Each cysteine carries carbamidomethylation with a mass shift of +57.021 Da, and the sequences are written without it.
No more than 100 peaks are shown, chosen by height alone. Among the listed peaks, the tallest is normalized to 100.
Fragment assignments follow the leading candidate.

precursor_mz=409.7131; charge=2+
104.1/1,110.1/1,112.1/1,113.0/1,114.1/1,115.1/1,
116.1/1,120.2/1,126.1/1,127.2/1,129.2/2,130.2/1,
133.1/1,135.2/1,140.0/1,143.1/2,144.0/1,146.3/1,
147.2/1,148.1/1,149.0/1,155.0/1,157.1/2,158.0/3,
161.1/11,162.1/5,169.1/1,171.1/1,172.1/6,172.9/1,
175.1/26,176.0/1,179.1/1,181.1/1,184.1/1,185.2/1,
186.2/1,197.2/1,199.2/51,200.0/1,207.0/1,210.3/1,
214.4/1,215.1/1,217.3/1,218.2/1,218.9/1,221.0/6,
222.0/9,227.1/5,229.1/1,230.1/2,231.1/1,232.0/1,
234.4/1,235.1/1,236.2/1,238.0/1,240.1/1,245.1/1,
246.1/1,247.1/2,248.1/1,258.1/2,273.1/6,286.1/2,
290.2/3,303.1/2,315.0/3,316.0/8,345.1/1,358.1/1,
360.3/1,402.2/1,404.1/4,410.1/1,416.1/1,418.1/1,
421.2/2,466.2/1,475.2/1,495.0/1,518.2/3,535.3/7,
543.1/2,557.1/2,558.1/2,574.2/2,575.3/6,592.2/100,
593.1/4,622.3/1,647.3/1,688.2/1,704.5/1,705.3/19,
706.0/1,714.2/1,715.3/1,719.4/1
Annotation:
- y1 +R, 175.1
- y2 +D, 290.2
- y3 +M, 421.2
- y4 +N, 535.3
- y5 +G, 592.2
- y6 +I, 705.3
- b2 +LI, 227.1
- y1-NH3, 158.0
- y2-NH3, 273.1
- y3-NH3, 404.1
- y4-NH3, 518.2
- y5-NH3, 575.3
- a2, 199.2
- y5 iso1, 593.1
Call: LIGNMDR
Confidence: near certain, 99%
Next best: none
Mods: none
Elemental formula: C33H59N11O11S
Mass error: +0.0 ppm
Explained intensity: 67%
Backbone bonds with an ion: 6 of 6
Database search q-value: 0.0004
Precursor neutral mass: 817.412 Da

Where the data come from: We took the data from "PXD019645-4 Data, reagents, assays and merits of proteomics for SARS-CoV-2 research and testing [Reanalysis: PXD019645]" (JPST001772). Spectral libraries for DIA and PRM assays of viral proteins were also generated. Proteins were digested with trypsin. The mass spectrometer was Orbitrap Fusion Lumos. Fragments were measured at unit resolution, so match them within 0.5 m/z.